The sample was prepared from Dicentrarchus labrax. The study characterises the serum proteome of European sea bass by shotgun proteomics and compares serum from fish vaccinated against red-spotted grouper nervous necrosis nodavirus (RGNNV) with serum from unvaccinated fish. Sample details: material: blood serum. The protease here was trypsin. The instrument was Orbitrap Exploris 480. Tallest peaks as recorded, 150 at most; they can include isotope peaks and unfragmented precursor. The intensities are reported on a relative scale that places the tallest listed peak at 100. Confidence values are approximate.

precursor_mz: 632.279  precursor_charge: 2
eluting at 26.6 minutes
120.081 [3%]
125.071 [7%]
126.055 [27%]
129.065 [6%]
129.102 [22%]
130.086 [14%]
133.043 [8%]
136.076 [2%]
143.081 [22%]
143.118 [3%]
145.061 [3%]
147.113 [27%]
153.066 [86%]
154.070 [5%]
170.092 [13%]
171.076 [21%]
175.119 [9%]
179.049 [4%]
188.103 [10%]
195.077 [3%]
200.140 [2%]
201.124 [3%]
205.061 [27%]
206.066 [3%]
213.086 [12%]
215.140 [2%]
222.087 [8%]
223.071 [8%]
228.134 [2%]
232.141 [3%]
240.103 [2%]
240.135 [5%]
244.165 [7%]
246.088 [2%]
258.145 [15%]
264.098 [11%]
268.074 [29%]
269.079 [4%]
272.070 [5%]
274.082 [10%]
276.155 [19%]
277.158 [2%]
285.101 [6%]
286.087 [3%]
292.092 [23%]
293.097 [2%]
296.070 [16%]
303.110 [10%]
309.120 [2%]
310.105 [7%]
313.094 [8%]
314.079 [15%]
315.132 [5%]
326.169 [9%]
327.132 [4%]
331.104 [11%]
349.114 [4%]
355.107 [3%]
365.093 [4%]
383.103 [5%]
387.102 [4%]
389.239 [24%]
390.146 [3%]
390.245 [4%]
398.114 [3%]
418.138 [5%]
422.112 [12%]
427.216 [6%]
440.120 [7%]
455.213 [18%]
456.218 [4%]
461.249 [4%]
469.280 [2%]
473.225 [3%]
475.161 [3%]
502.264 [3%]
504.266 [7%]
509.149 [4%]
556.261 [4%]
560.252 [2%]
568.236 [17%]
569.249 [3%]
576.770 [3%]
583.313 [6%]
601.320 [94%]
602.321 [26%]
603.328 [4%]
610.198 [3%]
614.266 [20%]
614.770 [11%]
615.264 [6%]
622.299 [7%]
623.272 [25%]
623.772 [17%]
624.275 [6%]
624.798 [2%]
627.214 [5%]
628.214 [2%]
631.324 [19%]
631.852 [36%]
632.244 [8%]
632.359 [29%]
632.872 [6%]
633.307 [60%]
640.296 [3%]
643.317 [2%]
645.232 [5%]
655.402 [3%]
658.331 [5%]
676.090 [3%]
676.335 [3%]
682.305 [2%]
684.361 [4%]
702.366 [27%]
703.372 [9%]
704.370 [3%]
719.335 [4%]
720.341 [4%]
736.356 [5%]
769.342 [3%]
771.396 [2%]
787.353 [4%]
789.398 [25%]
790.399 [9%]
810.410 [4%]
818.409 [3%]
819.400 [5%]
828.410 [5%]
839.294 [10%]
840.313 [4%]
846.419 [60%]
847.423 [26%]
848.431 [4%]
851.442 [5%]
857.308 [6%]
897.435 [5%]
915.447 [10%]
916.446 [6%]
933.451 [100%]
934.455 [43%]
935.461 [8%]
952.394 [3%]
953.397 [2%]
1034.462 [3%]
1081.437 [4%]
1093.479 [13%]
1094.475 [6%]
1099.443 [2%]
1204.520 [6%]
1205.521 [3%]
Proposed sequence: (+42.01)-QC(+57.02)SGSTPDLEK [85%]
PTMs: acetylation on the N-terminus and carbamidomethylation on C2; Monoisotopic mass: 1262.5449 Da; Bond coverage: 10 of 10; Neutral mass: 1262.543 Da; Order not fixed by the main ion series: none
Peak assignments: 147.113 y1 | 276.155 y2 | 389.239 y3 | 504.266 y4 | 601.320 y5 | 702.366 y6 | 789.398 y7 | 846.419 y8 | 933.451 y9 | 1093.479 y10 | 171.076 b1 | 331.104 b2 | 418.138 b3 | 475.161 b4 | 129.102 y1-H2O | 130.086 y1-NH3 | 258.145 y2-H2O | 583.313 y5-H2O | 684.361 y6-H2O | 828.410 y8-H2O | 915.447 y9-H2O | 313.094 b2-H2O | 314.079 b2-NH3 | 645.232 b6-H2O | 857.308 b8-H2O | 1099.443 b10-H2O | 143.081 a1 | 303.110 a2 | 390.146 a3 | 623.272 p-H2O²⁺ | 145.061 SG internal | 213.086 PD internal | 326.169 PDL internal | 427.216 TPDL internal | 455.213 PDLE internal | 133.043 C(cam) immonium | 277.158 y2 M+1 | 390.245 y3 M+1 | 456.218 PDLE internal M+1 | 602.321 y5 M+1 | 603.328 y5 M+2 | 623.772 p-H2O²⁺ M+1 | 624.275 p-H2O²⁺ M+2 | 703.372 y6 M+1 | 704.370 y6 M+2 | 790.399 y7 M+1 | 847.423 y8 M+1 | 848.431 y8 M+2 | 916.446 y9-H2O M+1 | 934.455 y9 M+1 | 935.461 y9 M+2 | 1094.475 y10 M+1